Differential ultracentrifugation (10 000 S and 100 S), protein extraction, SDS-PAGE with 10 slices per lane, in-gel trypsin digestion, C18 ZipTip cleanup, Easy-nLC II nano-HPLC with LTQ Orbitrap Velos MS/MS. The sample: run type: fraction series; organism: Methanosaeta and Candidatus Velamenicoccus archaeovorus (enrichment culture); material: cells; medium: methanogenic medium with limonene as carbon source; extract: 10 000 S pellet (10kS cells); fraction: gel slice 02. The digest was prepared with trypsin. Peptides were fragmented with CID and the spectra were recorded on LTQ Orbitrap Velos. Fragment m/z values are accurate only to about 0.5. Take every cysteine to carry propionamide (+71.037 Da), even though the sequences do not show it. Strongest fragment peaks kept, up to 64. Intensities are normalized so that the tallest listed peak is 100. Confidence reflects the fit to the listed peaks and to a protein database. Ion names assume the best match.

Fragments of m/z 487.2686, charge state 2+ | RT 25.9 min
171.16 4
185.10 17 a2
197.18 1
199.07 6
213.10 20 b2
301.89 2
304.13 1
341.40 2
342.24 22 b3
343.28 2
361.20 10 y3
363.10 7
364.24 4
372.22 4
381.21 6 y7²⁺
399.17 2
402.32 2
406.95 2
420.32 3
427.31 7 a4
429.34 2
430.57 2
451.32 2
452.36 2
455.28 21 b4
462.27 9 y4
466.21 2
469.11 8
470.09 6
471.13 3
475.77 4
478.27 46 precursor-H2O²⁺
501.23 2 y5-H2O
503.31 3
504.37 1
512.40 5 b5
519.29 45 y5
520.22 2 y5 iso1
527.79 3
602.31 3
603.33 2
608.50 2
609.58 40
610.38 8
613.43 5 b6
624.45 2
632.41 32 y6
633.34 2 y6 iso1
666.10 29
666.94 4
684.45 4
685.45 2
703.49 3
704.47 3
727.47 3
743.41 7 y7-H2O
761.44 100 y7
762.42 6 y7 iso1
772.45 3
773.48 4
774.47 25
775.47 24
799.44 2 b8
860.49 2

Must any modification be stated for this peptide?
No, none to report.

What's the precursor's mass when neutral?
972.523 Da, calculated as (m/z − 1.00728) × 2.

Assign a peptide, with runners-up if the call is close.
LVEIGTGER (high, 99%)

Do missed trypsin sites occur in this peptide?
No, none.